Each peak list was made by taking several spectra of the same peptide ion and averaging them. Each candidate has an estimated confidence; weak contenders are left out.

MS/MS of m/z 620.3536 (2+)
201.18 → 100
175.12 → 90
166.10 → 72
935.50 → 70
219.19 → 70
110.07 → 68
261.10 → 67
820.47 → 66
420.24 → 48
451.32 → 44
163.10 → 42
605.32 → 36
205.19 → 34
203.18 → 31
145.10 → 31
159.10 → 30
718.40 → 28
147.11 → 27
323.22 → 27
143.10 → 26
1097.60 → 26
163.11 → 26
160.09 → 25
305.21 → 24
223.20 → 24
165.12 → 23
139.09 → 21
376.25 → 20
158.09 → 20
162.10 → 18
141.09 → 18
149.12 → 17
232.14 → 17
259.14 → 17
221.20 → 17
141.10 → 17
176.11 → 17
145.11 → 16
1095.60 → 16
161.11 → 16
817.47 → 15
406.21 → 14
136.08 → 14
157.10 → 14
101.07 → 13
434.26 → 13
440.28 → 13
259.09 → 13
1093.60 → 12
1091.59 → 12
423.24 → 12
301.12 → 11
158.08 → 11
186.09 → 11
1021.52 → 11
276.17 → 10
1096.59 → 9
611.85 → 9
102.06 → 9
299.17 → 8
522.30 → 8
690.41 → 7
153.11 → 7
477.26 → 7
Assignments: 175.12 -> y1 | 276.17 -> y2 | 423.24 -> y3 | 522.30 -> y4 | 820.47 -> y7 | 420.24 -> b1 | 477.26 -> b2 | 605.32 -> b3 | 718.40 -> b4 | 817.47 -> b5 | 158.09 -> y1-17 | 259.14 -> y2-17 | 406.21 -> y3-17 | 690.41 -> a4 | 611.85 -> precursor-17^2+ | 299.17 -> internal GQL | 101.07 -> imm Q | 305.21 -> intact tag
ID: [+304.2054]-DGQLVFTR (prob. 0.99)
Matched intensity: 26% | Backbone bonds with an ion: 7 of 7 | Protein match: Ribonuclease R (rnr, P21499) | Species: Escherichia coli | Residues whose order the peaks leave open: none

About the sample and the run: The sample under study is from Escherichia coli. Frag. method: HCD.